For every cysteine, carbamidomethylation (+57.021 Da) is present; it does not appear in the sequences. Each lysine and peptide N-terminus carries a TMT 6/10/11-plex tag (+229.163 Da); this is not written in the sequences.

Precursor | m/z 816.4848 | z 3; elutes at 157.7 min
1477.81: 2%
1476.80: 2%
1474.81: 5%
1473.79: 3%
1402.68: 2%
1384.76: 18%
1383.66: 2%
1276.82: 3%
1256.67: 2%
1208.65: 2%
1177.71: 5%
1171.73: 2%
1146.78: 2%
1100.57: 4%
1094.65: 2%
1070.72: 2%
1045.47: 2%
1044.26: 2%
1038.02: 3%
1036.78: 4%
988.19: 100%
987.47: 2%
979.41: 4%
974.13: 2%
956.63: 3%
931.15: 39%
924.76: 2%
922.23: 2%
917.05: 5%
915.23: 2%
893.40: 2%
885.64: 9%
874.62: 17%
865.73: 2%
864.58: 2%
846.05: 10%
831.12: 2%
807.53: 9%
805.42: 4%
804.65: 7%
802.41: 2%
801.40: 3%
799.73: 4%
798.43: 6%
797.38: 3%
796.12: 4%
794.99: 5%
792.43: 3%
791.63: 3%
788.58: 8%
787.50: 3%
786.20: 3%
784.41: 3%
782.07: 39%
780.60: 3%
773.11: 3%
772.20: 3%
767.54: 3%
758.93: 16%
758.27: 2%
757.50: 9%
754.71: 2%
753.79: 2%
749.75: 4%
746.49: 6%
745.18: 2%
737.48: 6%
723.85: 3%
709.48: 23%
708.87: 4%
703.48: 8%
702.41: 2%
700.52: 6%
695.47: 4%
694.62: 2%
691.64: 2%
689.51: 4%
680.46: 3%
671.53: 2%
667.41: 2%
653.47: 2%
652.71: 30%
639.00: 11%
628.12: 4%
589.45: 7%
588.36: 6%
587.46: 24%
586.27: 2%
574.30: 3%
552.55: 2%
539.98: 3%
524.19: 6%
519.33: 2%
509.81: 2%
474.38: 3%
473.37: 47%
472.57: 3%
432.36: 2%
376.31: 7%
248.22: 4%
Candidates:
1) HLLGVDTLVVTNAAGGLNPK, probability 99%
Mods: only the fixed ones | Chemical formula: C104[13C]8H189N27[15N]2O31 | Precursor mass error: +0.5 ppm | Matched intensity: 55% | Bond coverage: 11 of 19 | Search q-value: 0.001 | Organism: Homo sapiens | Observed mass: 2446.433 Da | Termini: one end was not made by the enzyme | Stretches of unproven order: H1-D6, T7-V9, A14-G15
Peak annotations:
| m/z | ion |
|---|---|
| 376.31 | y1 |
| 473.37 | y2 |
| 474.38 | y2 isotope |
| 587.46 | y3 |
| 588.36 | y3 isotope |
| 589.45 | b9++ |
| 639.00 | b10++ |
| 689.51 | b11++ |
| 700.52 | y4 |
| 746.49 | b12++ |
| 757.50 | y5 |
| 782.07 | b13++ |
| 792.43 | y14++ |
| 846.05 | b15++ |
| 864.58 | b6 |
| 874.62 | b16++ |
| 885.64 | y7 |
| 931.15 | b17++ |
| 956.63 | y8 |
| 988.19 | b18++ |
| 1036.78 | b19++ |
| 1070.72 | y9 |
| 1171.73 | y10 |
| 1177.71 | b9 |
| 1276.82 | b10 |

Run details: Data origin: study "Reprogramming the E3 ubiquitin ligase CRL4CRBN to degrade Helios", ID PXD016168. The biological source of the sample is Homo sapiens. Sample details: run type: fraction series; strain: Jurkat; material: cells; health: T-cell acute lymphoblastic leukemia cell line; time: 4 hours; tmt channels: vehicle (DMSO) x3, ALV1 1 µM, ALV2 1 µM; fraction: 15. Protease for the digest: trypsin. The peptide ions were fragmented by CID; the mass spectrometer was Orbitrap Fusion Lumos. Fragment masses are of low resolution, good to about 0.5 m/z.